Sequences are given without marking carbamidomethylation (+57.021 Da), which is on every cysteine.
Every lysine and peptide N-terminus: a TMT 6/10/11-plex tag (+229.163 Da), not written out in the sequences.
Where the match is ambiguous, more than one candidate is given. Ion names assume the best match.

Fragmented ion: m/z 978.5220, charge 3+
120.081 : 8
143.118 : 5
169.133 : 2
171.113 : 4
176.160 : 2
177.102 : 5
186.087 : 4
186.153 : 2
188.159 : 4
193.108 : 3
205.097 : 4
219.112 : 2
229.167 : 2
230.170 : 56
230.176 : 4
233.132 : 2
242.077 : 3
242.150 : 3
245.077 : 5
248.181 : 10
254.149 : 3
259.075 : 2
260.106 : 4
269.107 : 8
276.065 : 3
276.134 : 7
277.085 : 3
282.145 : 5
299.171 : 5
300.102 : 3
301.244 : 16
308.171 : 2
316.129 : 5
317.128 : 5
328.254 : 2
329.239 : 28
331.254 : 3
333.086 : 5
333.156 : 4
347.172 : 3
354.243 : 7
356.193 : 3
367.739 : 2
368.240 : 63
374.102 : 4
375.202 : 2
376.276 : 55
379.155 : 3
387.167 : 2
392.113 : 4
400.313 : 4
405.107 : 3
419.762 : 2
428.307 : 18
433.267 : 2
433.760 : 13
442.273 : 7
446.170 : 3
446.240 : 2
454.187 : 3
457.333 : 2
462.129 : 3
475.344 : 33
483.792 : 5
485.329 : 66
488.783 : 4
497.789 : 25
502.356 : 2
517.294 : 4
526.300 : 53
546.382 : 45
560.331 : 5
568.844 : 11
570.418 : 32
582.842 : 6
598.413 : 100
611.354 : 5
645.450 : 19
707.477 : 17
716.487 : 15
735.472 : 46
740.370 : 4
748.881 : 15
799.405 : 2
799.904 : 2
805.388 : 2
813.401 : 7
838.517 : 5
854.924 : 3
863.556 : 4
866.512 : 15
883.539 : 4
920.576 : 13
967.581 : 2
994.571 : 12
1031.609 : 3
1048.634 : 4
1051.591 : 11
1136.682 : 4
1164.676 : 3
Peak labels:
b4	598.413
b3	485.329
b5++	368.240
whole tag	230.170
y1	376.276
b8++	526.300
b5	735.472
y3	546.382
y2	475.344
a4	570.418
b1	329.239
b7++	497.789
y4	645.450
b2	428.307
a5	707.477
a1	301.244
y5	716.487
b6	866.512
b12++	748.881
b6++	433.760
y7	920.576
b7	994.571
b8	1051.591
imm F	120.081
int HM	269.107
b13++	813.401
int GFA	276.134
b9++	582.842
int GF-CO	177.102
b10++	611.354
int GCD	333.086
int QGI	299.171
int DE	245.077
int MQG	317.128
int GI-CO	143.118
a6	838.517
a9	1136.682
y8	1048.634
int GI	171.113
int QGF	333.156
b8-H2O++	517.294
int GF	205.097
int DEM[Oxidation]	392.113
y6	863.556
a2	400.313
b7-H2O++	488.783
b12-NH3++	740.370
int MQ	260.106
int DEM[Oxidation]-H2O	374.102
int QG	186.087
int CD	276.065
int LQ	242.150
y8-NH3	1031.609
int GCDE	462.129
int HMQG	454.187
int EM[Oxidation]	277.085
b9	1164.676
int CDE	405.107
int QGIG	356.193
int IGCD	446.170
a3	457.333
int LQGF	446.240
int GIH	308.171
int EM[Oxidation]-H2O	259.075
int GFAV	375.202
int FA	219.112
Sequences that fit: {"VVGIHMQGIGCDEM[Oxidation]LQGFAVAVK": "almost certain"}
Calculated mass: 2932.5379 Da | Precursor error: +2.1 ppm | Intensity explained: 88% | Protein match: Glutathione reductase (Gsr, P70619) | Organism: Rattus norvegicus | Precursor neutral mass: 2932.544 Da | Order not fixed by the main ion series: C11-D12, M14-L15

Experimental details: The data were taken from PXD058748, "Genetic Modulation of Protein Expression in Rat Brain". Origin (species): Rattus norvegicus. Conditions of this sample: material: whole brain. Protease used: trypsin. The instrument was Orbitrap Fusion, and the fragmentation method was HCD.